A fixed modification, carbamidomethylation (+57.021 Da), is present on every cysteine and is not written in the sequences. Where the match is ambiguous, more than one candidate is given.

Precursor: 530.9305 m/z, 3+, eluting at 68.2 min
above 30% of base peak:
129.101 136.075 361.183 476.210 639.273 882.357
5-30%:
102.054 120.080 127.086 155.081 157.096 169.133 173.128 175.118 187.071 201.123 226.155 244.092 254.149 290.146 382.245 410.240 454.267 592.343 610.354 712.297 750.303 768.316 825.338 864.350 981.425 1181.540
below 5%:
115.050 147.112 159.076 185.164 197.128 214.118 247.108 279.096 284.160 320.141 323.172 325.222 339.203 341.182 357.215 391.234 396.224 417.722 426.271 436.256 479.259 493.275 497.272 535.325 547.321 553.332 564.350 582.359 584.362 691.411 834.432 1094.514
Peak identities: 175.118 y1 | 290.146 y2 | 361.183 y3 | 476.210 y4 | 639.273 y5 | 320.141 y5++ | 768.316 y6 | 825.338 y7 | 882.357 y8 | 981.425 y9 | 1094.514 y10 | 1181.540 y11 | 157.096 b2 | 214.118 b3 | 410.240 b5 | 497.272 b6 | 610.354 b7 | 750.303 y6-H2O | 864.350 y8-H2O | 479.259 b6-H2O | 592.343 b7-H2O | 691.411 b8-H2O | 129.101 a2 | 382.245 a5 | 582.359 a7 | 115.050 GG internal | 127.086 GP-CO internal | 155.081 GP internal | 159.076 GE-CO internal | 169.133 PV-CO internal | 173.128 SL-CO internal | 187.071 GE internal | 197.128 PV internal | 201.123 SL internal | 244.092 GGE internal | 254.149 VGP internal | 279.096 YD internal | 284.160 PVS internal | 341.182 GPVS internal | 357.215 SLVG internal | 553.332 PVSLVG internal | 102.054 E immonium | 136.075 Y immonium
Top hit: GVGPVSLVGGEYDADR
Confidence: 0.99
Modified residues: none
Formula: C68H107N19O25
Mass error: +0.7 ppm
Explained intensity: 87%
Bonds covered: 13 of 15
Residues whose order the peaks leave open: G1-V2, P4-V5

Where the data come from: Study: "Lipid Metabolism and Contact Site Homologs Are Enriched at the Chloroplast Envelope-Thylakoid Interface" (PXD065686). Species: Lathyrus oleraceus. Recorded for this sample: material: chloroplast membrane fraction; extract: sucrose gradient membrane fraction, in-gel tryptic digest. Enzyme used for proteolysis: trypsin. Instrument of acquisition: Orbitrap Eclipse.